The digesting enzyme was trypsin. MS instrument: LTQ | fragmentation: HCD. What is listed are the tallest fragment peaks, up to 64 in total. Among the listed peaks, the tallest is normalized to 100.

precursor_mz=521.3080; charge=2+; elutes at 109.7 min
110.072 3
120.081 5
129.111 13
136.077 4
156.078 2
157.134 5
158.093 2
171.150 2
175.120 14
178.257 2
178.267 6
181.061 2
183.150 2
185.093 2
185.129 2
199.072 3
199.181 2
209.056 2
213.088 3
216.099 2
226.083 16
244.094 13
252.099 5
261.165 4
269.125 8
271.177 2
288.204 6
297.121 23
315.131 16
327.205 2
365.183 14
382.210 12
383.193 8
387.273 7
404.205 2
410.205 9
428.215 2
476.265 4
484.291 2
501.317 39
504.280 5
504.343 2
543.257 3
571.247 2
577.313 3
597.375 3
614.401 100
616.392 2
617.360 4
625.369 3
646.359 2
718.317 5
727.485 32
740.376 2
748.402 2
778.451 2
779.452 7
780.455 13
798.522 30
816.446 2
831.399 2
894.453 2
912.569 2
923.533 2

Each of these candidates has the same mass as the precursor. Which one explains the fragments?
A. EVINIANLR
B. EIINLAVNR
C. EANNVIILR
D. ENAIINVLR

Result: D, ENAIINVLR. A count of matched b and y ions gives 3 for A, 2 for B, 5 for C and 11 for D.

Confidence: 99%
Matched peaks:
157.134 int(AI-CO)
158.093 y1-NH3
175.120 y1
185.129 int(AI)
216.099 a2
226.083 b2-H2O
244.094 b2
271.177 y2-NH3
288.204 y2
297.121 b3-H2O
315.131 b3
327.205 int(INV)
387.273 y3
410.205 b4-H2O
428.215 b4
484.291 y4-NH3
501.317 y4
597.375 y5-NH3
614.401 y5
727.485 y6
798.522 y7
912.569 y8